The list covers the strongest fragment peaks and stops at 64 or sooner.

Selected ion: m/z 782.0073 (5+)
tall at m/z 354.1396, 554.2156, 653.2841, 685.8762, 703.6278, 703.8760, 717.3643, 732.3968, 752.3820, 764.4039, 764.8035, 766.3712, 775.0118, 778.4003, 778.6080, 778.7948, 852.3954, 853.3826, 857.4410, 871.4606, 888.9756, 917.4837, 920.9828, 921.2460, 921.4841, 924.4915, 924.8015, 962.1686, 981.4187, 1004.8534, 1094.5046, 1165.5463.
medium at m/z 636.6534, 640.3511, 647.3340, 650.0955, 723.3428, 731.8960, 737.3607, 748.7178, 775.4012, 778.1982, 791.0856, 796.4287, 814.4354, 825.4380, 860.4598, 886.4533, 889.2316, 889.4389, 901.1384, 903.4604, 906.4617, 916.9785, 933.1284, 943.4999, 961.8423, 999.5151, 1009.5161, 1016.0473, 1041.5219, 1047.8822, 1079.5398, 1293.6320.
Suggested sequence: SHEAEVLKQLAEKREHEKEVLQKAIEENNNFSK via the M+1 peak (confidence 0.80); or SHEAEVLKQLAEKREHEKEVLQ(deam)KAIEENNNFSK (confidence 0.05)
Protein match: Stathmin (STMN1, P16949) | Species: Homo sapiens | Observed mass: 3905.000 Da (M+1 peak)
Marked peaks under the best match: b3 (354.1396); b5 (554.2156); y11^2 (647.3340); b6 (653.2841); y6 (723.3428); b13^2 (732.3968); y32^5 (764.4039); b7 (766.3712); p-18^5 (778.1982); p-17^5 (778.4003); p-17^5 isotope (778.6080); b20^3 (791.0856); y7 (852.3954); y21^3 (857.4410); b22^3 (871.4606); b16^2 (943.4999); y24^3 (961.8423); y24^3 isotope (962.1686); y8 (981.4187); b17-17^2 (999.5151); y9 (1094.5046); y10 (1165.5463); y11 (1293.6320)

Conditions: The biological source of the sample is Homo sapiens. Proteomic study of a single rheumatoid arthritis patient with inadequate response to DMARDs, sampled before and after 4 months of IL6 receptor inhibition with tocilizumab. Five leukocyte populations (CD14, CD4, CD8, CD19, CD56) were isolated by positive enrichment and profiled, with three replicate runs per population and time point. Digestion protease: trypsin. Ion dissociation was performed by HCD.